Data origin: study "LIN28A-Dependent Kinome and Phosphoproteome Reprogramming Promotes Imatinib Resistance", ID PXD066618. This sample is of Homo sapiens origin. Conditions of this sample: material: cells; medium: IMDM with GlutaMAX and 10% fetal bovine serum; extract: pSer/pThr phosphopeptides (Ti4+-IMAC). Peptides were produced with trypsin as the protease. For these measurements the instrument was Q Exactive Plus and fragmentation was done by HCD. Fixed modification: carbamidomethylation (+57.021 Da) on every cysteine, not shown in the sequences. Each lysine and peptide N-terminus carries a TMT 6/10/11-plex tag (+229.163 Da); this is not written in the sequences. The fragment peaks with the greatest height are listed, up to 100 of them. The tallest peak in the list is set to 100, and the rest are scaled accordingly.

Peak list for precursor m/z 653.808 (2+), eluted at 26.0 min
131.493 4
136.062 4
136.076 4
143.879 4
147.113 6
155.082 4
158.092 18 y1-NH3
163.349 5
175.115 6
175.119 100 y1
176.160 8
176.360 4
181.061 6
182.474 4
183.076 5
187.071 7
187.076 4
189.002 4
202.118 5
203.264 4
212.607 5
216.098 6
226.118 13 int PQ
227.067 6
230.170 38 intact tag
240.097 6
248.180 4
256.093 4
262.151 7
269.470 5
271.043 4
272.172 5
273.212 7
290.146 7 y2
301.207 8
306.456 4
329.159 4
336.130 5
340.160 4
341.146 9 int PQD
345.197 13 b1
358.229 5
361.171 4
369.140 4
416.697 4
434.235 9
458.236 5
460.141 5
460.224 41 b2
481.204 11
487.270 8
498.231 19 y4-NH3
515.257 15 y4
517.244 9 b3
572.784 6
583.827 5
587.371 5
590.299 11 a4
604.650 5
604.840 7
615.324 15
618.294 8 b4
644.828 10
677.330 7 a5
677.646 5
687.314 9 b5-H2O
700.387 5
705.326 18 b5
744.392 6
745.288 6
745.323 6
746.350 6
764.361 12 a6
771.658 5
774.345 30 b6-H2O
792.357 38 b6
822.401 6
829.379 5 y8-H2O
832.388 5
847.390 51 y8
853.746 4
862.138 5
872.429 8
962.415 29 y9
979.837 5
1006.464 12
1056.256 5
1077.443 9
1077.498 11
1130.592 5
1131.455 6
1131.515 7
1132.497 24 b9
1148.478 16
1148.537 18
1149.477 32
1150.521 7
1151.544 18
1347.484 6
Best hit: DDGTSSPQDR [0.99]
Theoretical neutral mass: 1305.6000 Da; Explained intensity: 51%; Protein's organism: Homo sapiens; Precursor neutral mass: 1305.601 Da; Peptide ends: one end was not made by the enzyme